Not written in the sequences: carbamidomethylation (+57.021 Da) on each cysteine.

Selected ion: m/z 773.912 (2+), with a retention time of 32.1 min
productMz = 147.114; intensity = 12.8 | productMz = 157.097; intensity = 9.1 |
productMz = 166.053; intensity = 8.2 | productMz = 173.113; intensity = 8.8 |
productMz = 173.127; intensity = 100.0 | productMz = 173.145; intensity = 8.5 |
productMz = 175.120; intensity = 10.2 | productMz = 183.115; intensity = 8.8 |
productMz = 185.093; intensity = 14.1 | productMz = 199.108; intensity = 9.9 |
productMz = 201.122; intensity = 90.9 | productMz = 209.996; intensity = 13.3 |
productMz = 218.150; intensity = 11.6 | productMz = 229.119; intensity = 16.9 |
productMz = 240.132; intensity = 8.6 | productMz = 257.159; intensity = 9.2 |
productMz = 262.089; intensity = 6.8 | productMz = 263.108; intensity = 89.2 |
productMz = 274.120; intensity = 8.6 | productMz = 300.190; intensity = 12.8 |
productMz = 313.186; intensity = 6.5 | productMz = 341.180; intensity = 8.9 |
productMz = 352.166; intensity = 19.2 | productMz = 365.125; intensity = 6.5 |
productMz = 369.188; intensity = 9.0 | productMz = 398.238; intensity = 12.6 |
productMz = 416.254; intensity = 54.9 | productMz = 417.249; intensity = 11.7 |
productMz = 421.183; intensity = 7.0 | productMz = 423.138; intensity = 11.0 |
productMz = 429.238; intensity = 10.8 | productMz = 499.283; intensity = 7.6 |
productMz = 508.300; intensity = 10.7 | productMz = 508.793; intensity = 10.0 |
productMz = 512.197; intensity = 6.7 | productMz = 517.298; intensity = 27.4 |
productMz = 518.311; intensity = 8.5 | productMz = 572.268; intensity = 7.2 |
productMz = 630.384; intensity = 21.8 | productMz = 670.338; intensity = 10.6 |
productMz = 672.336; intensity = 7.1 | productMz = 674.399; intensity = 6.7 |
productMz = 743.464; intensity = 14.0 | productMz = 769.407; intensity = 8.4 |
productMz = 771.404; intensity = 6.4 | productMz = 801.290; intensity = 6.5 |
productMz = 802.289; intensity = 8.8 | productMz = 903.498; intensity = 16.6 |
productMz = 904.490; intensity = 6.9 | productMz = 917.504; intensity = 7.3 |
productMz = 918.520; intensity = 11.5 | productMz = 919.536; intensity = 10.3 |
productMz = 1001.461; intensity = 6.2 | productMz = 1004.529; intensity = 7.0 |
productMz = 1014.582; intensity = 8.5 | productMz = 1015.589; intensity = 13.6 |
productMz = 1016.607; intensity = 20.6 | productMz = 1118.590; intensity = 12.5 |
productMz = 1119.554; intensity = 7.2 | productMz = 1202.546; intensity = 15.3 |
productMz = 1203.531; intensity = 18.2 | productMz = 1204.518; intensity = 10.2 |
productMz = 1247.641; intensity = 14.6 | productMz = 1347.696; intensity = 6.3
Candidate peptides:
- SIVENTCIITPTAK (confident)
Modifications: only the fixed ones; Chemical formula: C66H115N17O23S; Bonds covered: 11 of 13; Source protein: Acrosin-binding protein (ACRBP, Q8NEB7); Residues: 331-344; Termini: one end was not made by the enzyme; Stretches of unproven order: S1-I2, P11-T12
Assignments:
147.114: y1
173.127: a2
183.115: b2-H2O
199.108: int TP
201.122: b2
218.150: y2
229.119: int VE
274.120: int CI
300.190: b3
398.238: y4-H2O
416.254: y4
429.238: b4
499.283: y5-H2O
517.298: y5
630.384: y6
743.464: y7
903.498: y8
1004.529: y9
1118.590: y10
1247.641: y11

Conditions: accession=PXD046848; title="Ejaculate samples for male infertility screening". Species: Homo sapiens. The study compares the proteome of whole ejaculate with the proteomes of seminal plasma and spermatozoa separated from the same ejaculate. The aim is to judge whether ejaculate can serve as a simple specimen for protein markers of male fertility. Semen came from three healthy normozoospermic fertile donors; each fraction was measured by label-free shotgun proteomics with technical replicate injections. The sample: material: seminal plasma; clinical group: healthy normozoospermic fertile. Digested with trypsin. What were the spectra measured on? Q Exactive HF.